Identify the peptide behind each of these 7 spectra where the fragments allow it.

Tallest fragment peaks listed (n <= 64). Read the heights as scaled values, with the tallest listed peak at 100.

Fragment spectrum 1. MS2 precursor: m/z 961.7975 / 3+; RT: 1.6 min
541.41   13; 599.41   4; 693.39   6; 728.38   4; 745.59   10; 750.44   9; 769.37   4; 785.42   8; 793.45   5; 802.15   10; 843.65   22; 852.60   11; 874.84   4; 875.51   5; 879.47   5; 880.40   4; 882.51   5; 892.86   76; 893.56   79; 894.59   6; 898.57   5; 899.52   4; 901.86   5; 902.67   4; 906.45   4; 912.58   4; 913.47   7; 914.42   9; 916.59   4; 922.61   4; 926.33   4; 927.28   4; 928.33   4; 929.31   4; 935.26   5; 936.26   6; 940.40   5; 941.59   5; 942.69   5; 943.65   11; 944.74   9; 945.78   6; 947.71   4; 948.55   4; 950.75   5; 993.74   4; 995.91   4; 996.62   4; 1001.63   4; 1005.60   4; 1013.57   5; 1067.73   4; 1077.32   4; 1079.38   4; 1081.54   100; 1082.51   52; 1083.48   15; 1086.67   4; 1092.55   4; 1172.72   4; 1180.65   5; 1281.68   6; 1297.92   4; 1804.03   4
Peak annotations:
| m/z | ion |
|---|---|
| 1081.54 | y9 |
| 892.86 | b17-H2O++ |
| 1082.51 | y9 isotope |
| 843.65 | b16-H2O++ |
| 541.41 | y9++ |
| 852.60 | b16++ |
| 802.15 | b15++ |
| 745.59 | b14++ |
| 750.44 | y6 or b7 |
| 913.47 | y7 |
| 1281.68 | y11 |
| 693.39 | b6 |
| 950.75 | b18++ |
| 875.51 | b8-H2O |
| 941.59 | b18-H2O++ |
| 1180.65 | y10 |
| 947.71 | y17++ |
Best candidate: TAEDYLGE[+14.0157]PVTEAVITVPAYFNDAQR, 30%

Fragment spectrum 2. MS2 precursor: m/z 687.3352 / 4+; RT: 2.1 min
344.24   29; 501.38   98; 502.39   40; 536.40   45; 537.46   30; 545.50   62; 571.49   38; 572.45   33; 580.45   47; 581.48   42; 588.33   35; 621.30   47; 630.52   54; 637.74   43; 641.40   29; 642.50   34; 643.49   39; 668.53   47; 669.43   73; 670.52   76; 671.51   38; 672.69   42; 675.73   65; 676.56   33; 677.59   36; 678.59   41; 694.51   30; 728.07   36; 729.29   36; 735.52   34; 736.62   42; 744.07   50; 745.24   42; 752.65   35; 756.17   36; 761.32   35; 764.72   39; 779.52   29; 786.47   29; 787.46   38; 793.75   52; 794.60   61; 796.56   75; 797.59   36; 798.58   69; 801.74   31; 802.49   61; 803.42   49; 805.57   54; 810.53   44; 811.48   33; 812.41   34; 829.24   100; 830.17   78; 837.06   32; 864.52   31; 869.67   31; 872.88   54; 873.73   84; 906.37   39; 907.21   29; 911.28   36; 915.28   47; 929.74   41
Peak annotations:
| m/z | ion |
|---|---|
| 501.38 | y4 |
| 802.49 | y7 |
| 793.75 | b16++ |
| 744.07 | b15++ |
| 915.28 | b19++ |
| 637.74 | b13++ |
| 736.62 | y14++ |
| 502.39 | y4 isotope |
| 787.46 | b8 |
| 588.33 | b6 |
| 864.52 | b18++ |
| 694.51 | b14++ |
| 641.40 | b7-H2O |
Best candidate: NMITGAAQMDGAILVVAATDGPM[+15.9949]PQTR at M+1, 90%
Monoisotopic mass: 2744.3296 Da; Order taken from the database: N1-A6, A7-Q8, M9-I13, G21-M23, P24-R27

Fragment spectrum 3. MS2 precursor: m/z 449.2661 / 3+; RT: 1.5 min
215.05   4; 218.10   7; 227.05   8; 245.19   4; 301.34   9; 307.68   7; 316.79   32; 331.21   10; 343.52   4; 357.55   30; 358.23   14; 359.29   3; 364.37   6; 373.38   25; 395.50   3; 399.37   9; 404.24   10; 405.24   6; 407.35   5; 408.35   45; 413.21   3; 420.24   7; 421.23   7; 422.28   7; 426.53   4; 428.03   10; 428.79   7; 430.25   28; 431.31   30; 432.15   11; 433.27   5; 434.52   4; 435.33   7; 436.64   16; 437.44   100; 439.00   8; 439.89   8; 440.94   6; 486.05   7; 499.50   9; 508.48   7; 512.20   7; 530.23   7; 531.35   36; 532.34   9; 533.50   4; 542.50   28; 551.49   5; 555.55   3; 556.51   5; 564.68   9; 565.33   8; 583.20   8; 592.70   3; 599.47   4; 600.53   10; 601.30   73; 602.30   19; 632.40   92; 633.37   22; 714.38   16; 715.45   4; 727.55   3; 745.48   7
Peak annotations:
| m/z | ion |
|---|---|
| 632.40 | y6 |
| 601.30 | b6 |
| 408.35 | b8++ |
| 531.35 | y5 |
| 316.79 | y6++ |
| 357.55 | b7++ |
| 542.50 | y11-H2O++ |
| 430.25 | y4 |
| 373.38 | y7++ |
| 633.37 | y6 isotope |
| 602.30 | b6 isotope |
| 714.38 | b7 |
| 358.23 | b3 |
| 331.21 | y3 |
| 600.53 | b12++ |
| 499.50 | b10-H2O++ |
| 564.68 | b11++ |
| 399.37 | b8-H2O++ |
| 301.34 | b6++ |
| 532.34 | y5 isotope |
| 227.05 | b2-H2O |
| 218.10 | y2 |
| 530.23 | b5 |
| 745.48 | y7 |
| 551.49 | y11++ |
| 715.45 | b7 isotope |
| 245.19 | b2 |
| 359.29 | b3 isotope |
Best candidate: [+42.0106]-TTLTAAITTVLAK, 85%
Monoisotopic mass: 1344.7864 Da; Order taken from the database: T1-T2, T4-A5

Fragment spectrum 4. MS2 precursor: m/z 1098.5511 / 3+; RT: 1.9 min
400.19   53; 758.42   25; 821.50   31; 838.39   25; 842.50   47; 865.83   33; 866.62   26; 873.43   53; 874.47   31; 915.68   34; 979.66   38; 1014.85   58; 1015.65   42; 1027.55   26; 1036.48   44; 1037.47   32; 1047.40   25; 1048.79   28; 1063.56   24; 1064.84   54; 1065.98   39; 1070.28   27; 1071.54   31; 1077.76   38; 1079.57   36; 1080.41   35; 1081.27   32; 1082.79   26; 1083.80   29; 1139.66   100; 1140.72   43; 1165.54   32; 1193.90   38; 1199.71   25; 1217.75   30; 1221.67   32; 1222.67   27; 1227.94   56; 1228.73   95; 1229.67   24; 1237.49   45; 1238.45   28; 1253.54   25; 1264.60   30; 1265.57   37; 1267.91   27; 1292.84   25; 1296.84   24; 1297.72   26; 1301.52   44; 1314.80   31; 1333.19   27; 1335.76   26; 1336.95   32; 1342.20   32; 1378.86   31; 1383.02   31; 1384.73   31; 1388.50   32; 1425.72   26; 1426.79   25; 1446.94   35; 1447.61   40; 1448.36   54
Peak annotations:
| m/z | ion |
|---|---|
| 1139.66 | y11 |
| 1014.85 | y20++ |
| 1227.94 | y25++ |
| 1064.84 | y21++ |
| 400.19 | y4 |
| 842.50 | y8 |
| 1140.72 | y11 isotope |
| 1447.61 | b29++ |
| 979.66 | y19++ |
| 1077.76 | b22++ |
| 915.68 | y18++ |
| 865.83 | y17++ |
| 1165.54 | b12 |
| 1264.60 | b13 |
| 1425.72 | y14 |
| 1335.76 | b14 |
| 838.39 | b8 |
| 1426.79 | y14 isotope |
| 1253.54 | y12 |
| 1199.71 | y24++ |
Best candidate: GVSFFNSVGGNVVAQVTGM[+15.9949]GDNPSLSELIGPVK at M+1, 70% or GVSFFNSVGGNVVAQ[+0.9840]VTGM[+15.9949]GDNPSLSELIGPVK, 15%

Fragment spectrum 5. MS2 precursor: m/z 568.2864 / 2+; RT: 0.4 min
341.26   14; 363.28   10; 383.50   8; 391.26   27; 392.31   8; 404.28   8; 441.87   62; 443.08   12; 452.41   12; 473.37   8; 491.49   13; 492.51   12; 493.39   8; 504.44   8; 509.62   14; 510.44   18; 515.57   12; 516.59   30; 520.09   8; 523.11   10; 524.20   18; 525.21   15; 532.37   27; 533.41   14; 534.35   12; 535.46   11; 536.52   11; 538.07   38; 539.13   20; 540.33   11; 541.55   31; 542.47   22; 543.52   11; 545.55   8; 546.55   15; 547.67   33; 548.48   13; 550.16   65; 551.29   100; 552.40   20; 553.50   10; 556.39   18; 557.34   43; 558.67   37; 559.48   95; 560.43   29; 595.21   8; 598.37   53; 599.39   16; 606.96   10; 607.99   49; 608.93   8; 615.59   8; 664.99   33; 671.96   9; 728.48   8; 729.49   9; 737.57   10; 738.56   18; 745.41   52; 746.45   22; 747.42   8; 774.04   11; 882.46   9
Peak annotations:
| m/z | ion |
|---|---|
| 559.48 | prec-H2O++ |
| 441.87 | y7++ |
| 598.37 | y5 |
| 745.41 | y6 |
| 391.26 | b4 |
| 746.45 | y6 isotope |
| 599.39 | y5 isotope |
| 491.49 | y8++ |
| 363.28 | a4 |
| 882.46 | y7 |
| 392.31 | b4 isotope |
| 728.48 | y6-NH3 |
| 404.28 | y3 |
| 595.21 | b6 |
Best candidate: [+26.0157]-AGVHFGHQTR, 40%

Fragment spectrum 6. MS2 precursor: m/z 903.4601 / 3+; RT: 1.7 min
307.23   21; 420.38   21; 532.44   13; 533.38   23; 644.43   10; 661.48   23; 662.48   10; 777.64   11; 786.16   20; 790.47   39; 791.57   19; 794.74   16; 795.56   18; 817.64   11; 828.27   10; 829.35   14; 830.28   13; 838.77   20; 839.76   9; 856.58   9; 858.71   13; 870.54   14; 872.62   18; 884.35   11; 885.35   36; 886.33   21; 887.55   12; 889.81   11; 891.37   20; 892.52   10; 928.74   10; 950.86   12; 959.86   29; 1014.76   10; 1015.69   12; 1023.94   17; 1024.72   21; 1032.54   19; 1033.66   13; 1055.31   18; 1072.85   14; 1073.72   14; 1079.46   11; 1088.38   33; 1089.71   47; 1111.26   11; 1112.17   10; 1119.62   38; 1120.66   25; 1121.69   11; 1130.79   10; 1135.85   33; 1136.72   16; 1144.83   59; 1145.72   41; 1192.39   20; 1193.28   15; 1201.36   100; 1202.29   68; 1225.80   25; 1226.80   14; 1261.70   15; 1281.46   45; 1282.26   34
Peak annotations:
| m/z | ion |
|---|---|
| 1201.36 | b22++ |
| 1144.83 | b21++ |
| 1281.46 | b23++ |
| 790.47 | y6 |
| 1119.62 | y9 |
| 1088.38 | b20++ |
| 1135.85 | b21-H2O++ |
| 959.86 | b18++ |
| 1225.80 | y22++ |
| 1120.66 | y9 isotope |
| 533.38 | y4 |
| 661.48 | y5 |
| 307.23 | y2 |
| 420.38 | y3 |
| 1192.39 | b22-H2O++ |
| 838.77 | b16++ |
| 786.16 | b15-H2O++ |
| 791.57 | y6 isotope |
| 1032.54 | y8 |
| 1033.66 | y8 isotope |
| 644.43 | y5-NH3 |
| 662.48 | y5 isotope |
Best candidate: EQPAGIHPTWTVASLSELEQLLC[+57.0215]K at M+1, 90%
Monoisotopic mass: 2706.3687 Da; Order taken from the database: E1-Q2, P3-L15, E17-L18

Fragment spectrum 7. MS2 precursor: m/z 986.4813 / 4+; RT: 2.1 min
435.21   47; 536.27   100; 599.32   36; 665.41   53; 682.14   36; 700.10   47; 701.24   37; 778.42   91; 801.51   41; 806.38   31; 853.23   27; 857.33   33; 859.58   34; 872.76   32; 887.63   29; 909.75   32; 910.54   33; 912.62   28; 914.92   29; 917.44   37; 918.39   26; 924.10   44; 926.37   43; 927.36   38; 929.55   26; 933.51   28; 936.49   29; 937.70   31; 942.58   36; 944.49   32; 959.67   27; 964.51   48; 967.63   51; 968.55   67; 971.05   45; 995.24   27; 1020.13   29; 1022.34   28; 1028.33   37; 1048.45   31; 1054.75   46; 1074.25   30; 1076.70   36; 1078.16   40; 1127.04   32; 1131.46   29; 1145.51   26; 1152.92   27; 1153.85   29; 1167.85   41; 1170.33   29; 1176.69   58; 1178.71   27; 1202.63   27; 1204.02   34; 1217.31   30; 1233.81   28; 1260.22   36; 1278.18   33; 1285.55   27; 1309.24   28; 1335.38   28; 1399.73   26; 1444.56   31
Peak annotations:
| m/z | ion |
|---|---|
| 536.27 | y4 |
| 778.42 | y6 |
| 665.41 | y5 |
| 435.21 | y3 |
| 926.37 | b8 |
| 1076.70 | y18++ |
| 599.32 | b5 |
| 1278.18 | b24++ |
| 887.63 | b17-H2O++ |
| 1020.13 | y17++ |
| 1335.38 | b25++ |
| 1233.81 | y21++ |
| 1145.51 | y9 |
| 1399.73 | b26++ |
Best candidate: VC[+57.0215]PIETPEGPNIGLINSLSVYAQ[+0.9840]TNEYGFLETPYR, 35% or VC[+57.0215]PIETPEGPNIGLINSLSVYAQTNEYGFLETPYR at M+1, 15% or VC[+57.0215]PIETPEGPNIGLINSLSVYAQTN[+0.9840]EYGFLETPYR, 10% or VC[+57.0215]PIETPEGPN[+0.9840]IGLINSLSVYAQTNEYGFLETPYR, 10%

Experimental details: Proteins were digested with trypsin. Spectra from LTQ Orbitrap Velos. Fragment tolerance: 0.5 m/z.